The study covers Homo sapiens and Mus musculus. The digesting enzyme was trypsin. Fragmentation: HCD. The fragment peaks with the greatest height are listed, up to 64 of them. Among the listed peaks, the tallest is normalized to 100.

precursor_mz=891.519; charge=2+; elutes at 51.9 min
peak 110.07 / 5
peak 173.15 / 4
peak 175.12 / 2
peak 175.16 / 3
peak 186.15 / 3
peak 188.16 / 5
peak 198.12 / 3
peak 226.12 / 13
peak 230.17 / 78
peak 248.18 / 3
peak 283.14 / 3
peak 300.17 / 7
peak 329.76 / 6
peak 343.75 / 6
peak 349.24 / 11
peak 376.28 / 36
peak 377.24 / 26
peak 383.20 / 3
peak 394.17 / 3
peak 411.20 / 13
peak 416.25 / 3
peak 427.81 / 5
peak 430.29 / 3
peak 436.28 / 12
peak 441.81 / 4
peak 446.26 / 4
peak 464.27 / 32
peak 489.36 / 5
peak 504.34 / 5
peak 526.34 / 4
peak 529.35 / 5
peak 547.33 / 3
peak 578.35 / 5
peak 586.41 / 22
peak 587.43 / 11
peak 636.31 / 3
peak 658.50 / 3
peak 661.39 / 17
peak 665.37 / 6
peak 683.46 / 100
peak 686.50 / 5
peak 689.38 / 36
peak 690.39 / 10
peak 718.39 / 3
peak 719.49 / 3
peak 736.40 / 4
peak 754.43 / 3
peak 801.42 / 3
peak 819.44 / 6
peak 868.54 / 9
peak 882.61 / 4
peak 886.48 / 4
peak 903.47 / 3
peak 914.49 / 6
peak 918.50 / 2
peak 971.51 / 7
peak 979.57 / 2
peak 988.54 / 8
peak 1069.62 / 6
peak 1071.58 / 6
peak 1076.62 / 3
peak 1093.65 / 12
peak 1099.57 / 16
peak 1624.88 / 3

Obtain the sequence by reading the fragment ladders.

At charge 2+, a precursor m/z of 891.519 gives a neutral mass of 1781.023 Da.

y series | from C-terminus | start H2O + H+ (19.018):
y1 376.28: +357.26 = K(+229.16)
y2 489.36: +113.08 = L/I
y3 586.41: +97.05 = P
y4 683.46: +97.05 = P
y6 868.54: +185.08 = perhaps A + N, or G + Q (order unknown)
y8 1093.65: +225.11 = perhaps P + Q (order unknown)
What is left from the last y ion to MH+: 688.38 = a stretch that the mass alone does not identify

Series: b; read from: N-terminus; start: a proton (1.007):
b1 377.24: +376.23 = F with the terminal +229.16
b2 464.27: +87.03 = S
b4 689.38: +225.11 = perhaps P + Q (order unknown)
b6 914.49: +225.11 = perhaps P + Q (order unknown)
b7 971.51: +57.02 = G
b8 1099.57: +128.06 = Q

Together the steps give [TMT6plex]-FS<gap 225.11><gap 225.11>GQPPLK[TMT6plex], with each open stretch written as its mass. Mass does not tell L from I, so L stands for either.

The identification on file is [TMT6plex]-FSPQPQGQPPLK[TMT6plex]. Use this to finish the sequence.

225.11 Da is PQ, whose residues add up to 225.111.
225.11 Da is PQ, whose residues add up to 225.111.
The peptide's calculated mass is 1781.024 Da.

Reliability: 99%
Peak annotations:
int(PQ-28): 198.12
int(PQ): 226.12
intact tag: 230.17
int(PQG): 283.14
a1: 349.24
y1: 376.28
b1: 377.24
int(QPQG): 411.20
a2: 436.28
b2-18: 446.26
b2: 464.27
y2: 489.36
y8(2+): 547.33
y3: 586.41
int(PQPQGQ): 636.31
a4: 661.39
y4: 683.46
b4: 689.38
y6: 868.54
b6: 914.49
b7: 971.51
a8: 1071.58
y8-17: 1076.62
y8: 1093.65
b8: 1099.57